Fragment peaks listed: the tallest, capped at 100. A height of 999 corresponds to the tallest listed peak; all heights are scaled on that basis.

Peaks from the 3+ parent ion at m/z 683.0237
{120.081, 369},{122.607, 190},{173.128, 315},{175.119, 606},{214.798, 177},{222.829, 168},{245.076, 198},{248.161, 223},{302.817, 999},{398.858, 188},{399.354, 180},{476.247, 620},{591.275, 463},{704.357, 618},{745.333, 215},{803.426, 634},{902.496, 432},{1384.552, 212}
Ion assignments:
175.119  y1 +R
476.247  y4 +TAE
591.275  y5 +D
704.357  y6 +L
803.426  y7 +V
902.496  y8 +V
745.333  b7
245.076  internal DE
Sequence: QTDELTGLSSLVVLDTAER
ID confidence: 90%
Monoisotopic mass: 2046.0481 Da | Precursor mass error: +0.6 ppm | Share of listed intensity explained: 56% | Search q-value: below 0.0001 | Source protein: DNA-directed RNA polymerase subunit beta' (rpoC, B4EYU8) | Protein positions: 1049-1067 | Protein's organism: Proteus mirabilis | Measured neutral mass: 2046.049 Da | Order not fixed by the main ion series: Q1-G7, L8-L11, T16-E18

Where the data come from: Species in the dataset: Candida albicans and Proteus mirabilis HI4320. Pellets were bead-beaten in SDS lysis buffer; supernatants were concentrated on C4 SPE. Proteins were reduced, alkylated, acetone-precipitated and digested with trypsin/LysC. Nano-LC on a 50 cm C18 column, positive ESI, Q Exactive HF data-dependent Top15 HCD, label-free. Sample details: strain: HI4320; medium: KBM cell culture medium; treatment: none (unconditioned medium); time: 5 h. Proteolytic enzyme: trypsin. Acquired on Q Exactive HF.